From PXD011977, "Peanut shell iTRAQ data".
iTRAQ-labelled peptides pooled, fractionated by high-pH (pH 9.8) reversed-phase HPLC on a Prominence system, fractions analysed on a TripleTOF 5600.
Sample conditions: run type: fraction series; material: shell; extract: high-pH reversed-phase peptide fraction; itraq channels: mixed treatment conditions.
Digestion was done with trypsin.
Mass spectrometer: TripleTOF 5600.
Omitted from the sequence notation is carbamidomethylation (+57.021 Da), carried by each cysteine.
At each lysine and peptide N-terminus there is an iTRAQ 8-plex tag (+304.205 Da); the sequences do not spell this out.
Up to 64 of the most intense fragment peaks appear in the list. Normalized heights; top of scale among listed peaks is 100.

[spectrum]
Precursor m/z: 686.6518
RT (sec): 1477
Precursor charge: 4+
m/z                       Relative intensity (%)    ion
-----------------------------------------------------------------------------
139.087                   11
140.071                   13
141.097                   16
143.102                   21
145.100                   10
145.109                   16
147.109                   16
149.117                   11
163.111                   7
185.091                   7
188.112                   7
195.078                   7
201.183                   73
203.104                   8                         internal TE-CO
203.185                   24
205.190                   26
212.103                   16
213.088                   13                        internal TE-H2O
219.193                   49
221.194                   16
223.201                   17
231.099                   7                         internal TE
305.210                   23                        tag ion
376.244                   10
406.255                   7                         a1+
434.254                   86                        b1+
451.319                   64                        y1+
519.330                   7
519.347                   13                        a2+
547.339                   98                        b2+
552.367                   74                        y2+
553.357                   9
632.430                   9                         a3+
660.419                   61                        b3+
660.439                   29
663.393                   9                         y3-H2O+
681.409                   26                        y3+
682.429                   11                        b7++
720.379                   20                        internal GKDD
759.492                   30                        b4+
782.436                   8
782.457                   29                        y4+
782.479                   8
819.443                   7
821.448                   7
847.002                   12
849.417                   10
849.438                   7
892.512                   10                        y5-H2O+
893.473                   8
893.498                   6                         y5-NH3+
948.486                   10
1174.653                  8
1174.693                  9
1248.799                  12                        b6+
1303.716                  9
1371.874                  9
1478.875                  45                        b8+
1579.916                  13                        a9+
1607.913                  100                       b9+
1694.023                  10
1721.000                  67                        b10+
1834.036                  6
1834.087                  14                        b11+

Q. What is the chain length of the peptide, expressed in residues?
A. Peptide length = 16 residues.

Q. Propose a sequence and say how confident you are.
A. {"ELIVGKDDELLQTETK": "very strong, 99%"}